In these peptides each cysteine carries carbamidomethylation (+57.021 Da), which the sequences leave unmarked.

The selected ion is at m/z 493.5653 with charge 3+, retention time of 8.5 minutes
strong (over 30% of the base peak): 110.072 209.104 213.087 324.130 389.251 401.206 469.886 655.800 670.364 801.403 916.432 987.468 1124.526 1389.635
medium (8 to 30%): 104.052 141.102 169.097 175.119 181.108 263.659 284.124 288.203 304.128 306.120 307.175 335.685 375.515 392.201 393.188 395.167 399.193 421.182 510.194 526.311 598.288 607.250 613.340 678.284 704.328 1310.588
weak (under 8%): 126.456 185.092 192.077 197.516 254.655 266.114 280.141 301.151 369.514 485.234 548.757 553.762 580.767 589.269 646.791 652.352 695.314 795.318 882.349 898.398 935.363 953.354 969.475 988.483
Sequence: APDAHADMGSHTIR
Estimated confidence: 99%
Calculated mass: 1477.6732 Da | Precursor mass error: +0.6 ppm | Bond coverage: 13 of 13 | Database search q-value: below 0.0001 | Taxon: Sordaria macrospora
Fragment assignments: 175.119 -> y1; 288.203 -> y2; 389.251 -> y3; 526.311 -> y4; 263.659 -> y4++; 613.340 -> y5; 307.175 -> y5++; 670.364 -> y6; 335.685 -> y6++; 801.403 -> y7; 401.206 -> y7++; 916.432 -> y8; 987.468 -> y9; 1124.526 -> y10; 598.288 -> y11++; 399.193 -> y11+++; 1310.588 -> y12; 655.800 -> y12++; 704.328 -> y13++; 469.886 -> y13+++; 169.097 -> b2; 284.124 -> b3; 678.284 -> b7; 254.655 -> y4-H2O++; 652.352 -> y6-H2O; 392.201 -> y7-H2O++; 485.234 -> y9-H2O++; 553.762 -> y10-H2O++; 646.791 -> y12-H2O++; 1389.635 -> y13-H2O; 695.314 -> y13-H2O++; 266.114 -> b3-H2O; 935.363 -> b10-H2O; 141.102 -> a2; 181.108 -> int AH-CO; 185.092 -> int PD-CO; 209.104 -> int AH; 213.087 -> int PD; 280.141 -> int AHA; 324.130 -> int DAH; 395.167 -> int DAHA; 421.182 -> int PDAH; 607.250 -> int PDAHAD; 104.052 -> imm. M; 110.072 -> imm. H

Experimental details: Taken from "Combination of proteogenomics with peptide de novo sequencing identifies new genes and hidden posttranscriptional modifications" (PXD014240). Sample origin: Sordaria macrospora. Conditions of this sample: strain: R19027 (wild type); genotype: wild type; genome: PRJNA391581; material: mycelium; time: 7 days; medium: BMM liquid medium; method: trypsin digestion, pH 8. Protein digestion was performed with trypsin.